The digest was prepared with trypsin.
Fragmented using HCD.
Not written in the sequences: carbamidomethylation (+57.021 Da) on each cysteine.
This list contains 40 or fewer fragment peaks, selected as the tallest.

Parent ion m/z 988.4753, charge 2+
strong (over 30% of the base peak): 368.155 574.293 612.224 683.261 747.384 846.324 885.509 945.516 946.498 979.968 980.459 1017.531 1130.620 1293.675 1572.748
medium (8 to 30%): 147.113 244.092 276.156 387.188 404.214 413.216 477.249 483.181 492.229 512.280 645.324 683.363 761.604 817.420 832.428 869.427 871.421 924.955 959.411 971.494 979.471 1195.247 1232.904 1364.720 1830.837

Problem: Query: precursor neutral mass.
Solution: The calculation (m/z − 1.00728) × 2 returns 1974.936 Da.

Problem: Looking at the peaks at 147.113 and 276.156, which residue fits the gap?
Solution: The spacing comes out at 129.043. That corresponds to glutamate (E), residue mass 129.043.

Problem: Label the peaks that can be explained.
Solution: 147.113 = y1, 276.156 = y2, 404.214 = y3, 946.498 = y8, 1017.531 = y9, 1130.620 = y10, 1293.675 = y11, 1364.720 = y12, 747.384 = y13++, 368.155 = b3, 483.181 = b4, 612.224 = b5, 683.261 = b6, 846.324 = b7, 959.411 = b8, 1572.748 = b14, 387.188 = y3-NH3, 979.471 = p-H2O++, 979.968 = p-NH3++, 244.092 = internal QD

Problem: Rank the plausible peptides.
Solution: [-17.0265]-QQQDEAYLASLRADQEK (confidence 99%)

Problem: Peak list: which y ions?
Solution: y1, y2, y3, y8, y9, y10, y11, y12 and y13.

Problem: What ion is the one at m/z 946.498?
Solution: mz=946.498; ion=y8; description=the last 8 residues (SLRADQEK), charge 1+

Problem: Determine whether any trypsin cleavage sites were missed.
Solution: Number missed: 1, directly after R12.

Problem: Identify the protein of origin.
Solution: FAS-associated factor 2 (FAF2, Q96CS3), residues 291 to 307.